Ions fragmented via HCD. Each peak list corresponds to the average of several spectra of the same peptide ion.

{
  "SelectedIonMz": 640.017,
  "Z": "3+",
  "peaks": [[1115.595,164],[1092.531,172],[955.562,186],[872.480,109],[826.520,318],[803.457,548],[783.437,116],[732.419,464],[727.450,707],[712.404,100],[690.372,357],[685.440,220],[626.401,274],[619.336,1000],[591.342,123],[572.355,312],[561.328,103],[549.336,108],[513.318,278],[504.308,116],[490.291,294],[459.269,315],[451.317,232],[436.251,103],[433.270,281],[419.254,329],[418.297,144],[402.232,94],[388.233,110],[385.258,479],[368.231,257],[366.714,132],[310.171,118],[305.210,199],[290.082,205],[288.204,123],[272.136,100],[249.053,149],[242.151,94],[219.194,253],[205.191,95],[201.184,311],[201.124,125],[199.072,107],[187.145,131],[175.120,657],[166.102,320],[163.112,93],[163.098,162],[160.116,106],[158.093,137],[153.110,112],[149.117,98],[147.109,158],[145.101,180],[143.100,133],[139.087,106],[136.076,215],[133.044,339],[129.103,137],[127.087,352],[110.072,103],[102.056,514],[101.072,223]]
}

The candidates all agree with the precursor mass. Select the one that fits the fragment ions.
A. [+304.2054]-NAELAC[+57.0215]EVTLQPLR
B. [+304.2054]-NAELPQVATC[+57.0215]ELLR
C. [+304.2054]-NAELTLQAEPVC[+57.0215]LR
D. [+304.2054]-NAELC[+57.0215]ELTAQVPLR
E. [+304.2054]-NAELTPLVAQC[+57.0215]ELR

Candidate A.

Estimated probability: 99%
Explained peaks: 175.120 [y1 +R], 288.204 [y2 +L], 385.258 [y3 +P], 513.318 [y4 +Q], 626.401 [y5 +L], 727.450 [y6 +T], 826.520 [y7 +V], 955.562 [y8 +E], 1115.595 [y9 +C[+57.0215]], 419.254 [b1 +[+304.2054]-N], 490.291 [b2 +A], 619.336 [b3 +E], 732.419 [b4 +L], 803.457 [b5 +A], 1092.531 [b7 +C[+57.0215]E], 158.093 [y1-NH3], 368.231 [y3-NH3], 591.342 [a3], 201.124 [int(VT)], 242.151 [int(LQ)], 290.082 [int(C[+57.0215]E)], 101.072 [Imm-Q], 102.056 [Imm-E], 133.044 [Imm-C(cam)], 305.210 [tag ion]